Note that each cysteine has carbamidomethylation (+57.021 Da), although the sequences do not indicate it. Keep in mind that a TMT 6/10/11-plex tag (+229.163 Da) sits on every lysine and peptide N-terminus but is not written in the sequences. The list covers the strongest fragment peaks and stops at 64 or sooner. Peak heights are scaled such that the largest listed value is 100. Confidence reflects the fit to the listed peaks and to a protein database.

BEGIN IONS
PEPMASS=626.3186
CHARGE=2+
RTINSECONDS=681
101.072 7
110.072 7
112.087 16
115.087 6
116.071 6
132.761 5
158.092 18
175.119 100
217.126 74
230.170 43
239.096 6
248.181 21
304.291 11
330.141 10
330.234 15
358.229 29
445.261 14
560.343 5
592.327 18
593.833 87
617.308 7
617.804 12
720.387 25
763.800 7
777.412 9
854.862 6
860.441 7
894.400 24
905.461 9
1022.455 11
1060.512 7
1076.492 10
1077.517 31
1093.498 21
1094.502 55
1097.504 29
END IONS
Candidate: QSFQGQGDR, 99%
Molecular formula: C49[13C]4H83N16[15N]O18; Share of listed intensity explained: 50%; Bond coverage: 7 of 8; From protein: Glucose-fructose oxidoreductase domain-containing protein 2 (Gfod2, F7EU20); Residues: 316-324; Residues whose order the peaks leave open: G7-D8
Annotation:
y1 175.12
y8 894.40
b1 358.23
b2 445.26
b3 592.33
b4 720.39
b5 777.41
b6 905.46
b8 1077.52
y1-NH3 158.09
y3-NH3 330.14
a1 330.23
precursor-H2O++ 617.31
precursor-NH3++ 617.80
imm Q 101.07
imm R-NH3 112.09
tag ion 230.17

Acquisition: The biological source of the sample is Rattus norvegicus. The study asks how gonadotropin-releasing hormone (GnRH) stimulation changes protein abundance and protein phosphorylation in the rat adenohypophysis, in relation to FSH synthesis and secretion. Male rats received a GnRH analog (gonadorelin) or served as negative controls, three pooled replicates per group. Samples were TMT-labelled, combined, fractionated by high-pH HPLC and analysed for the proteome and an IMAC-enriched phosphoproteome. The protease here was trypsin. Instrument and fragmentation method: Q Exactive HF, HCD.